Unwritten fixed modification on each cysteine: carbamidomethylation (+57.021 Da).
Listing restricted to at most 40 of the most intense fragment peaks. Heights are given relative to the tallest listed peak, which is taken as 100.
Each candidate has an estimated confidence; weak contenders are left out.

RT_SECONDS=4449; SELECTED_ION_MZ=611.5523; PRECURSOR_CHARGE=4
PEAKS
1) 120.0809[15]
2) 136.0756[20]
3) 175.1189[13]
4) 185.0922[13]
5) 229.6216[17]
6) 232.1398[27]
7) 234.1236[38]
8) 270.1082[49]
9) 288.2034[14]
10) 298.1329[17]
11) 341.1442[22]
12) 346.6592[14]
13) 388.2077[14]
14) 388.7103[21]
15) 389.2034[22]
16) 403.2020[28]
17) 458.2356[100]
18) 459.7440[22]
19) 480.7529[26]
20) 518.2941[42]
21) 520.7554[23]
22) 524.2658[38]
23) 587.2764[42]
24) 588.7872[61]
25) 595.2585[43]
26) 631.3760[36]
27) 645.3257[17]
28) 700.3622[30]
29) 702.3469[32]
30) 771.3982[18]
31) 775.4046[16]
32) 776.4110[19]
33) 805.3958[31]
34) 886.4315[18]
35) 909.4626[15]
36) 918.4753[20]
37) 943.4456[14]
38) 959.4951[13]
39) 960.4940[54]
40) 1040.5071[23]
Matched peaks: 458.2356 -> y(4); 588.7872 -> b(10)++; 270.1082 -> int. GDP; 595.2585 -> b(5); 587.2764 -> y(5); 524.2658 -> b(9)++; 702.3469 -> b(12)++; 805.3958 -> b(7); 700.3622 -> y(6); 403.2020 -> b(7)++; 232.1398 -> y(2); 520.7554 -> y(10)++; 1040.5071 -> y(10); 459.7440 -> b(8)++; 341.1442 -> int. PGDA; 918.4753 -> b(8); 771.3982 -> y(7); 886.4315 -> y(8); 645.3257 -> b(11)++; 298.1329 -> b(5)++; 229.6216 -> y(4)++; 346.6592 -> b(6)++; 943.4456 -> y(9); 175.1189 -> y(1)
Peptide call: REHGDPLIEELNPGDALEPEGR - very high, 99%
Modifications: none
Formula: C103H163N31O38
Calculated mass: 2442.1775 Da
Precursor error: +1.0 ppm
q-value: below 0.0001

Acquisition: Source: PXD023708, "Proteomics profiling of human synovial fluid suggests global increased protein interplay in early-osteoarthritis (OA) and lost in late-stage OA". In terms of species, the sample is from Homo sapiens. The sample: material: synovial fluid; clinical group: knee osteoarthritis. The protease used was trypsin. MS instrument: Q Exactive HF-X | fragmentation: HCD.